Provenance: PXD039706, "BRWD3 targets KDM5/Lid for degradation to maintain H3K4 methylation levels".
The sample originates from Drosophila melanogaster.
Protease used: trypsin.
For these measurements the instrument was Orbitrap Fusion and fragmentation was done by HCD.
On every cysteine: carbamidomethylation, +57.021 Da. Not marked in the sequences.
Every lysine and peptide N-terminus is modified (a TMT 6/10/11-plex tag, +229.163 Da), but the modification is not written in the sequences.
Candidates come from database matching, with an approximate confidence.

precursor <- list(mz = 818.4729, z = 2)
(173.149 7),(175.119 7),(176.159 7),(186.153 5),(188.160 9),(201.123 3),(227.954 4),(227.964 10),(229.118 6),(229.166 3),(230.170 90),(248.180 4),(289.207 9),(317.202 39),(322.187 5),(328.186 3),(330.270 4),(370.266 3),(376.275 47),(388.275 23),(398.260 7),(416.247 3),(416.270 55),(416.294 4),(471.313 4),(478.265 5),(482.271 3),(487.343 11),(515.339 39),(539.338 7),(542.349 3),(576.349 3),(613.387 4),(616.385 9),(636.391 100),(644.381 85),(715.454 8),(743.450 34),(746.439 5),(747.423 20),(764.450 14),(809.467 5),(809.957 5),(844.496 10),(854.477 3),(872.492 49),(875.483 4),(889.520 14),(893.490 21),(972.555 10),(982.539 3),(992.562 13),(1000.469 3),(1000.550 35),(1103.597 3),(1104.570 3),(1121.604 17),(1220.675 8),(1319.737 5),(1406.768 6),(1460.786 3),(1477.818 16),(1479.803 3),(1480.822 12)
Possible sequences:
#1 SVVEVEQPYK (99%)
Modified residues: only the fixed ones
Calculated mass: 1634.9285 Da
Mass error: +1.7 ppm
Intensity explained: 84%
Bonds covered: 9 of 9
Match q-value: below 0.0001
Matched peaks: 201.123 is internal VE-CO, 229.118 is internal VE, 230.170 is intact tag, 289.207 is a1, 317.202 is b1, 328.186 is internal VVE, 376.275 is y1, 388.275 is a2, 398.260 is b2-H2O, 416.270 is b2, 487.343 is a3, 515.339 is b3, 539.338 is y2, 616.385 is a4, 636.391 is y3, 644.381 is b4, 715.454 is a5, 743.450 is b5, 746.439 is y4-H2O, 747.423 is y4-NH3, 764.450 is y4, 809.467 is precursor-H2O++, 809.957 is precursor-NH3++, 844.496 is a6, 854.477 is b6-H2O, 872.492 is b6, 875.483 is y5-H2O, 893.490 is y5, 972.555 is a7, 982.539 is b7-H2O, 992.562 is y6, 1000.550 is b7, 1103.597 is y7-H2O, 1104.570 is y7-NH3, 1121.604 is y7, 1220.675 is y8, 1319.737 is y9